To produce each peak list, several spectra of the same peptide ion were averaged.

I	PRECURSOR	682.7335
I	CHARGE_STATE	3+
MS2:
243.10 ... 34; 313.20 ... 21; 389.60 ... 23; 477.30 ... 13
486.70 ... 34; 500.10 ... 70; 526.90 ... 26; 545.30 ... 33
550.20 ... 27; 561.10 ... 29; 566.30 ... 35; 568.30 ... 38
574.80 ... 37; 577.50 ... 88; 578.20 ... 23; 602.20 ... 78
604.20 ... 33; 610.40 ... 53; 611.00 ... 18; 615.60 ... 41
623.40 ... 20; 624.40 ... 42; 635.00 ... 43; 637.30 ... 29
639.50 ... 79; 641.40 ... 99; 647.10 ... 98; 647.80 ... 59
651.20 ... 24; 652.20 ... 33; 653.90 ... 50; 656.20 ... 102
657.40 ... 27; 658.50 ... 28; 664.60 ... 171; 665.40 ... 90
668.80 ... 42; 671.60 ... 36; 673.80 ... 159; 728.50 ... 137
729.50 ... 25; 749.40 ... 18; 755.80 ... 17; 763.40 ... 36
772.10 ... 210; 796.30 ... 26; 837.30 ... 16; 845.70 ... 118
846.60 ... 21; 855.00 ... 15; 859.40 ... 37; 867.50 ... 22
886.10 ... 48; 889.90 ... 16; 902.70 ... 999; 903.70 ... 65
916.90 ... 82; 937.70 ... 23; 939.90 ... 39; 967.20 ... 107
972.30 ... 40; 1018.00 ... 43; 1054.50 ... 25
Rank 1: LENFSVILLQHILHLTR - near certain
Elemental formula: C95H156N26O24
Calculated mass: 2045.1786 Da
Share of listed intensity explained: 46%
Backbone bonds with an ion: 9 of 16
Taxon: Schizosaccharomyces pombe
Residues whose order the peaks leave open: V6-L8, H11-H14, L15-R17
Fragment ions: 389.60 [y3], 566.30 [y9^2+], 673.80 [b6-17], 728.50 [y12^2+], 772.10 [y13^2+], 845.70 [y14^2+], 889.90 [y7], 902.70 [y15^2+], 916.90 [b8], 967.20 [y16^2+], 1018.00 [y8]

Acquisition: The origin of the sample is Schizosaccharomyces pombe. The fragments were produced by CID. Expect fragment mass errors of up to 0.5 m/z.